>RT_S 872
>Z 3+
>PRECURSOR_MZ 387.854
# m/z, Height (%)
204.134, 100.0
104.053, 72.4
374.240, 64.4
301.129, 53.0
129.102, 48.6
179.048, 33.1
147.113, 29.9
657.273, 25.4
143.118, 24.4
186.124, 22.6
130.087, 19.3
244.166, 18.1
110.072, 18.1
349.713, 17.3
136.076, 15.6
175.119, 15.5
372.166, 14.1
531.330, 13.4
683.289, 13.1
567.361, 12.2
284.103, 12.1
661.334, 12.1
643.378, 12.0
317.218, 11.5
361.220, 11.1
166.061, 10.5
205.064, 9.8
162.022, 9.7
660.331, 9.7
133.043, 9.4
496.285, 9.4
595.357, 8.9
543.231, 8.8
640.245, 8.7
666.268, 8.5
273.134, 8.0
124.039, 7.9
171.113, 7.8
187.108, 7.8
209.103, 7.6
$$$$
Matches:
1. YHAGNNMGIGK - 0.99
Explained intensity: 69%
Bond coverage: 8 of 10
Order not shown by the fragments: Y1-H2, G4-N5
Fragment assignments:
147.113,y1
204.134,y2
317.218,y3
374.240,y4
301.129,b2
372.166,b3
543.231,b5
657.273,b6
129.102,y1-H2O
130.087,y1-NH3
186.124,y2-H2O
187.108,y2-NH3
640.245,b6-NH3
273.134,a2
143.118,int(GI-CO)
171.113,int(GI)
209.103,int(HA)
104.053,M immonium
110.072,H immonium
136.076,Y immonium

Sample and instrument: Protease for the digest: trypsin. The instrument was Q Exactive HF, and the fragmentation method was HCD.